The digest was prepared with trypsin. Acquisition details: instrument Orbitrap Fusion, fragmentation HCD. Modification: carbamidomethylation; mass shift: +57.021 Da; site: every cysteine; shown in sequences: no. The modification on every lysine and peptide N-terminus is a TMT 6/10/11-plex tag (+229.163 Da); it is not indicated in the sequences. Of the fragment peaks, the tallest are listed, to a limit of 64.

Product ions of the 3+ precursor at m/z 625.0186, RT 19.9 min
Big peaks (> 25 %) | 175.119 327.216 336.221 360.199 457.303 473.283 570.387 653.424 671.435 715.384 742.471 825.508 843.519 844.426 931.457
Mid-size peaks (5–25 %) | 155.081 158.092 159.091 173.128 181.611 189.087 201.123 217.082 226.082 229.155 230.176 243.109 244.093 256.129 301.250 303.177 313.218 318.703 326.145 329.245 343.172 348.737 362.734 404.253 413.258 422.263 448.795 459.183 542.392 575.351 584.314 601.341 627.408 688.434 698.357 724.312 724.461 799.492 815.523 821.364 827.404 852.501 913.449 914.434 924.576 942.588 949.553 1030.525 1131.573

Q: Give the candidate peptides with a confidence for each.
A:
- VQLTATVSENQLGQR [99%]

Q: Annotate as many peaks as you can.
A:
- y1, 175.119
- y2, 303.177
- y3, 360.199
- y4, 473.283
- y5, 601.341
- y6, 715.384
- y7, 844.426
- y8, 931.457
- y9, 1030.525
- y10, 1131.573
- b4, 671.435
- b5, 742.471
- b6, 843.519
- b7, 942.588
- y1-NH3, 158.092
- y3-NH3, 343.172
- y5-NH3, 584.314
- y6-NH3, 698.357
- y7-NH3, 827.404
- y8-H2O, 913.449
- y8-NH3, 914.434
- b4-H2O, 653.424
- b5-H2O, 724.461
- b6-H2O, 825.508
- b7-H2O, 924.576
- a6, 815.523
- internal TV-CO, 173.128
- internal SE-CO, 189.087
- internal TV, 201.123
- internal SE, 217.082
- internal EN-H2O, 226.082
- internal NQ, 243.109
- internal EN, 244.093
- internal SENQ, 459.183